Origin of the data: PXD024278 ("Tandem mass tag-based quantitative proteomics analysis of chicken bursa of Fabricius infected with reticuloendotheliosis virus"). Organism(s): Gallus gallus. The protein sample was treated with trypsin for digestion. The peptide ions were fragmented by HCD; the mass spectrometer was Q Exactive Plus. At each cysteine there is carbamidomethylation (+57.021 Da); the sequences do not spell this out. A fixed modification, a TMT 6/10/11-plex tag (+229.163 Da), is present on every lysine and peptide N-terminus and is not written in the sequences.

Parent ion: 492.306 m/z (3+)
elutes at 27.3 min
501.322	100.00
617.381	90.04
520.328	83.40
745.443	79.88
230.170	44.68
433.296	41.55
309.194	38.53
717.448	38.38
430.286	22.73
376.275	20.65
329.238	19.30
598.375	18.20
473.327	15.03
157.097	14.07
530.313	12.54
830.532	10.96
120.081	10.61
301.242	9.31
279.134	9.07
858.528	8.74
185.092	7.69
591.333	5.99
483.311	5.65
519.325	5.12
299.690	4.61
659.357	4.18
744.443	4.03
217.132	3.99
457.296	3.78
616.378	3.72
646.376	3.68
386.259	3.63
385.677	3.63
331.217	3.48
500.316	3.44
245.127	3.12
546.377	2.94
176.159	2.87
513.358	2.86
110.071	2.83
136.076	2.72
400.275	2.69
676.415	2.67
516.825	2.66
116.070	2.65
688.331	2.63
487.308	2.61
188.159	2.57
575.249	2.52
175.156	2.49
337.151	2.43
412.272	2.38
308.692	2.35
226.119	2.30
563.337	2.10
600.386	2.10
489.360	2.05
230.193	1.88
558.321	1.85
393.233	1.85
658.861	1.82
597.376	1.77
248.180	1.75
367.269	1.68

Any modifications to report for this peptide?
Modifications to report: none.

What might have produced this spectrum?
VTAPFLPSGK 99%

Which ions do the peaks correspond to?
376.28 (y1), 433.30 (y2), 520.33 (y3), 617.38 (y4), 309.19 (y4 2+), 329.24 (b1), 430.29 (b2), 501.32 (b3), 598.38 (b4), 745.44 (b5), 858.53 (b6), 412.27 (b2-H2O), 483.31 (b3-H2O), 301.24 (a1), 473.33 (a3), 717.45 (a5), 830.53 (a6), 157.10 (int(PS-CO)), 185.09 (int(PS)), 217.13 (int(PF-CO)), 245.13 (int(PF)), 120.08 (imm F), 230.17 (cleaved tag)

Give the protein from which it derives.
Laminin subunit gamma 2 (LAMC2, A0A8V0Y9M6), residues 291 to 300.

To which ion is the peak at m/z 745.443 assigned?
m/z: 745.443 | Ion: b5 | Description: the first 5 residues (VTAPF), charge 1+

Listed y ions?
y1, y2, y3 and y4.

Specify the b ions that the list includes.
b1, b2, b3, b4, b5 and b6.